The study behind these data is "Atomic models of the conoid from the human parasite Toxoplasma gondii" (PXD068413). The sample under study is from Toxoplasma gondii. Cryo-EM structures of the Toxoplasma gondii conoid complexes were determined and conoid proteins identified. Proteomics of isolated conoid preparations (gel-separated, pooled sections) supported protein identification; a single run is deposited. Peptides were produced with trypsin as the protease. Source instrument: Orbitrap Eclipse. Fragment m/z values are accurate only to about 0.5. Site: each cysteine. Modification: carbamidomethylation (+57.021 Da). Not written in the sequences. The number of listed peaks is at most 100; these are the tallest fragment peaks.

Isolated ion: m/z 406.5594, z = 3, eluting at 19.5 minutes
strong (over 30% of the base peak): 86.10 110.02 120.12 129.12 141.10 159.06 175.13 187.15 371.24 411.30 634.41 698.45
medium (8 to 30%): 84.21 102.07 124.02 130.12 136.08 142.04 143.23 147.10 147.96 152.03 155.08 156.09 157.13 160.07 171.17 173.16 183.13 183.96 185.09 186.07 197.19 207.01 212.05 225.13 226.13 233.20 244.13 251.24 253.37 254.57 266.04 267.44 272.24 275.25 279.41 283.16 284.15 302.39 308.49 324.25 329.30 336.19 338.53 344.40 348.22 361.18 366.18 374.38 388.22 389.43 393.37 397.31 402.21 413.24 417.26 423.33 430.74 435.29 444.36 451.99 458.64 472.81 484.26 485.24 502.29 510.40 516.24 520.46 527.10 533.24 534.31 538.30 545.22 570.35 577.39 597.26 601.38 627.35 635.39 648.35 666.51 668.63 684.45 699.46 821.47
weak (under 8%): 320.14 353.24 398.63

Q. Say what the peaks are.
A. 86.10 [immonium L/I]; 110.02 [immonium H]; 129.12 [y1-H2O]; 147.10 [y1]; 159.06 [a2]; 187.15 [b2]; 284.15 [y2 or b3]; 353.24 [y3-H2O]; 371.24 [y3]; 397.31 [b4]; 411.30 [y7++]; 484.26 [y4]; 516.24 [y9++ or b5-H2O]; 684.45 [y6]; 821.47 [y7]

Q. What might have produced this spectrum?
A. GEPLHSLISHK (99%)

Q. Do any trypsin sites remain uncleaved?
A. The peptide contains none.